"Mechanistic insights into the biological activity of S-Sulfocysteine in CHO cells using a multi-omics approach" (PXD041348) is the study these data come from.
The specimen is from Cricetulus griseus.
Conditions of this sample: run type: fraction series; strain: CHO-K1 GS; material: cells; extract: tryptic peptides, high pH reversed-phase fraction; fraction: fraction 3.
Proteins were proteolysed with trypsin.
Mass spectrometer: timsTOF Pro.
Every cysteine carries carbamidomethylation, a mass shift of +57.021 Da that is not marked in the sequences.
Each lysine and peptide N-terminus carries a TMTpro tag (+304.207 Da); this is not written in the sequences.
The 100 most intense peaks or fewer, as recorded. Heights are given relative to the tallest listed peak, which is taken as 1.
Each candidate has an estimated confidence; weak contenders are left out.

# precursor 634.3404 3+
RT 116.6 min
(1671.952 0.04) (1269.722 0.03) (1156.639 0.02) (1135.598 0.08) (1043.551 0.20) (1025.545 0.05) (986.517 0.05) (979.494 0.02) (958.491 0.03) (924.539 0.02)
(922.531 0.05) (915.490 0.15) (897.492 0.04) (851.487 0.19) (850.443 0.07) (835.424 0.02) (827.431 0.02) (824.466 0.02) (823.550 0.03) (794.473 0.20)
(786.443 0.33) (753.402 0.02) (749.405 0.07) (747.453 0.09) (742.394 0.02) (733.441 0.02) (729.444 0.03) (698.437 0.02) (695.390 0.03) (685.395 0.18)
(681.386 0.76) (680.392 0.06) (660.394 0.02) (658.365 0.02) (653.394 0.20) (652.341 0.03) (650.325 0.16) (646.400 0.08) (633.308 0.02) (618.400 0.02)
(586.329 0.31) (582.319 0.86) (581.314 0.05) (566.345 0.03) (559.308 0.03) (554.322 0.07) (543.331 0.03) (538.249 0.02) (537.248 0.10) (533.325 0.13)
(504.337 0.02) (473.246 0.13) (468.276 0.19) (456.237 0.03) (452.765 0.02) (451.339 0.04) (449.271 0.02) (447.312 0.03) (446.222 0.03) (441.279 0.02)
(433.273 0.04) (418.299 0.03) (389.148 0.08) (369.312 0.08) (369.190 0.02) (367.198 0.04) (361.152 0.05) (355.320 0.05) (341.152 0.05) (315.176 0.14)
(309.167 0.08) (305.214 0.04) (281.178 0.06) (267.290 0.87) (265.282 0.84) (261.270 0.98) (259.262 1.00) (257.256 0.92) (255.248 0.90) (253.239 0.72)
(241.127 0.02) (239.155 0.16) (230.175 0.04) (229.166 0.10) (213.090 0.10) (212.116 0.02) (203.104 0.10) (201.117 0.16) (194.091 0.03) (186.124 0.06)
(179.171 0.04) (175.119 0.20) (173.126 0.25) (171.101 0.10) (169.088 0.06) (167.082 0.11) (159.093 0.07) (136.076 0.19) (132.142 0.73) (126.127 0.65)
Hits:
1. YNVLGAETVLSQM(ox)R (confidence 99%)
Elemental formula: C76[13C]7H138N20[15N]2O26S | Precursor error: -2.9 ppm | Intensity explained: 39% | Bond coverage: 11 of 13 | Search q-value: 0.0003 | Order not fixed by the main ion series: S11-M13
Peak annotations:
  175.119 y1
  537.248 y4
  650.325 y5
  749.405 y6
  850.443 y7
  979.494 y8
  468.276 b1
  582.319 b2
  681.386 b3
  794.473 b4
  851.487 b5
  922.531 b6
  473.246 y4-CH4SO
  586.329 y5-CH4SO
  685.395 y6-CH4SO
  786.443 y7-CH4SO
  915.490 y8-CH4SO
  1043.551 y10-CH4SO
  1135.598 b8-NH3
  554.322 a2
  653.394 a3
  136.076 imm(Y)
  305.214 whole tag
  126.127 reporter
  132.142 reporter
  538.249 y4 M+1